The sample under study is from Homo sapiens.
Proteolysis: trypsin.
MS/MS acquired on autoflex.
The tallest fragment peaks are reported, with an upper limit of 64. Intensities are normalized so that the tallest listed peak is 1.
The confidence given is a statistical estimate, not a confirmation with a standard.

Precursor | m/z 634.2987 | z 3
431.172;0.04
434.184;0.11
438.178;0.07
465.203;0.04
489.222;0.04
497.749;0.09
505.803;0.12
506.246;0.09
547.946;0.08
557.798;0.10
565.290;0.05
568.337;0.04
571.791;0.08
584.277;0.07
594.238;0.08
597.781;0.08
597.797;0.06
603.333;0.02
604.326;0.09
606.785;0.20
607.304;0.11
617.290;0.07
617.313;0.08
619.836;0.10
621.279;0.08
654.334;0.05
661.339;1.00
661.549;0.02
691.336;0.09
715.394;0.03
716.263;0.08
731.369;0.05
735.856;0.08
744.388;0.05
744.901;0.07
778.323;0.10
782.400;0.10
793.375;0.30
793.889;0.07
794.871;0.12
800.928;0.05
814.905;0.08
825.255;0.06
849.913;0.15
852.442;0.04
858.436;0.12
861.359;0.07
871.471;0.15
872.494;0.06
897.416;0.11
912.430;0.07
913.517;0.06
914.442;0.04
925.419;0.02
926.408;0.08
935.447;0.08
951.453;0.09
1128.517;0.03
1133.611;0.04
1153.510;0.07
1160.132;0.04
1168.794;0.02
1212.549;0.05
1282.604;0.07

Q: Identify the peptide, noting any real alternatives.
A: SDLDYIRS(+79.97)PLPFQNR
Estimated probability: 0.99
Close rivals: nothing close

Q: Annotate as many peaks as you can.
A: 661.339 -> y_5 | 871.471 -> y_7 | 597.797 -> y_9 2+ | 654.334 -> y_10 2+ | 735.856 -> y_11 2+ | 793.375 -> y_12 2+ | 849.913 -> y_13 2+ | 431.172 -> b_4 | 594.238 -> b_5 | 744.388 -> y_12-H3PO4 2+ | 800.928 -> y_13-H3PO4 2+ | 858.436 -> y_14-H3PO4 2+ | 571.791 -> b_10-H3PO4 2+ | 814.905 -> b_14-H3PO4 2+

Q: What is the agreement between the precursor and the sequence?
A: The calculated m/z equals 634.3033; accordingly, the error equals -7.2 ppm.

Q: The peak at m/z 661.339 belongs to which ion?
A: Peak at m/z 661.339, assigned y_5: the last 5 residues (PFQNR), charge 1+.